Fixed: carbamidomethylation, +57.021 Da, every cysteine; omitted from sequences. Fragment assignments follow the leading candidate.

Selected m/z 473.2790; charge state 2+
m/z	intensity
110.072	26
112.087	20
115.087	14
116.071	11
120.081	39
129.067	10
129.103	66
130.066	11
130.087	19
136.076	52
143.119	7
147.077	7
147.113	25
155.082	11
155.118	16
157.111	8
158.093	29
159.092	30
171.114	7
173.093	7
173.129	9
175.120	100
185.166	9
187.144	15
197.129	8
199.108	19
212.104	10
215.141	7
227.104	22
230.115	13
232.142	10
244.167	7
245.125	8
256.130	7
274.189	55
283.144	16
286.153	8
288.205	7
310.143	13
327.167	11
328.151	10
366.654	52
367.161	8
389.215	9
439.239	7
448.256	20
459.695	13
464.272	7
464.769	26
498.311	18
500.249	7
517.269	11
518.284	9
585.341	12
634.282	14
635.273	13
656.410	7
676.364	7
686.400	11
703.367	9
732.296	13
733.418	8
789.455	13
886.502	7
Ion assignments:
175.120	y1
448.256	y4
676.364	y6
789.455	y7
498.311	b4
585.341	b5
157.111	y1-H2O
158.093	y1-NH3
245.125	y2-NH3
464.272	parent-H2O++
464.769	parent-NH3++
112.087	immonium R-NH3
Top hit: RLLDSVSR
Estimated probability: 0.98
Molecular formula: C39H72N14O13
Cleavages seen: 5 of 7
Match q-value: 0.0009
Observed mass: 944.543 Da
Specificity: one end was not made by the enzyme
Stretches of unproven order: L3-D4, V6-S7

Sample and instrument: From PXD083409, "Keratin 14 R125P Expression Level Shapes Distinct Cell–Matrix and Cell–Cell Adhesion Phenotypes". The sample was taken from Homo sapiens. Peptides were produced with trypsin as the protease. Acquisition was done on Q Exactive HF.